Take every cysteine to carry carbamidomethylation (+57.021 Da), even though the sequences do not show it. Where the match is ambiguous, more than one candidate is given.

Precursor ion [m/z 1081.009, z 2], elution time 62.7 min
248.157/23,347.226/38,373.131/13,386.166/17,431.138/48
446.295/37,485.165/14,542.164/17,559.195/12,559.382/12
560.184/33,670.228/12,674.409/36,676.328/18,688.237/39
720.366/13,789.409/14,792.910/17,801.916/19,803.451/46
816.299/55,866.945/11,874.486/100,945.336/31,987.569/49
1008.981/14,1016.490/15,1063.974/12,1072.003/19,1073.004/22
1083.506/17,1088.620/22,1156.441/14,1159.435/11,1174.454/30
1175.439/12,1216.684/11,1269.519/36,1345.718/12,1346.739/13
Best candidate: (ac)-SGEDEQQEQTIAEDLVVTK
P(correct): 0.99
Mods: acetylation on the N-terminus
Molecular formula: C89H145N23O39
Calculated mass: 2160.0070 Da
Share of listed intensity explained: 78%
Cleavages seen: 15 of 18
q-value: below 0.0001
From protein: Proliferation-associated protein 2G4 (PA2G4, Q9UQ80)
Order not shown by the fragments: G2-D4, T18-K19
Explained peaks: y8 (874.486), b7 (816.299), y9 (987.569), b4 (431.138), y7 (803.451), b6 (688.237), y3 (347.226), y4 (446.295), b11-H2O (1269.519), y6 (674.409), b5 (560.184), b8 (945.336), b10 (1174.454), y2 (248.157), y10 (1088.620), precursor-H2O^2+ (1072.003), b5-H2O (542.164), y14-NH3^2+ (792.910), internal EQQ (386.166), y18^2+ (1016.490), b10-H2O (1156.441), y5 (559.382), b6-H2O (670.228), y12 (1345.718), y11 (1216.684)

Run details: Sample origin: Homo sapiens. The sample: material: esophagogastric junction tissue. The peptides result from digestion with trypsin. Instrument = autoflex.